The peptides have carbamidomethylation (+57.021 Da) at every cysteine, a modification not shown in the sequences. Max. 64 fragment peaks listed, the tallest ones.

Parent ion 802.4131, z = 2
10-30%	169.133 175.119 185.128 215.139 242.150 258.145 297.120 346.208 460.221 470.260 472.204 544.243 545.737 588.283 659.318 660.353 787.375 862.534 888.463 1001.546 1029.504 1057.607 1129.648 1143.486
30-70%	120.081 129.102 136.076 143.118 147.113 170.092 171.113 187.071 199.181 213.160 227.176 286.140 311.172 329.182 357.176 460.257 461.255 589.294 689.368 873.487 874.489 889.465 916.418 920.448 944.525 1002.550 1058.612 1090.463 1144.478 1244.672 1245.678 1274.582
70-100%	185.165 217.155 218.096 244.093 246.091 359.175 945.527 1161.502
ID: NMITGAAQMDGAILVV (confident, 99%)
Calculated monoisotopic mass: 1602.8109 Da | Backbone bonds with an ion: 10 of 15 | Termini: one end was not made by the enzyme | Residues whose order the peaks leave open: N1-M2, G5-A6, M9-G11
What each peak is: y(2) +VV (217.155); b(2) +NM (246.091); b(3) +I (359.175); b(4) +T (460.221); b(6) +GA (588.283); b(7) +A (659.318); b(8) +Q (787.375); b(11) +MDG (1090.463); b(12) +A (1161.502); b(13) +I (1274.582); b(12)-H2O (1143.486); b(12)-NH3 (1144.478); a(2) (218.096); GAI internal (242.150); DGA internal (244.093); DGAI internal (357.176)

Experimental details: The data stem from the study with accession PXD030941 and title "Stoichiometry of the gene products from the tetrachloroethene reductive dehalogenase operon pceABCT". Material from Dehalobacter restrictus was analysed. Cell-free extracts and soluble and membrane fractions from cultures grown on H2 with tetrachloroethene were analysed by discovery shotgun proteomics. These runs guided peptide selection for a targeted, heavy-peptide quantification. The sample was digested using trypsin. MS/MS on Orbitrap Exploris 480, fragmentation by HCD.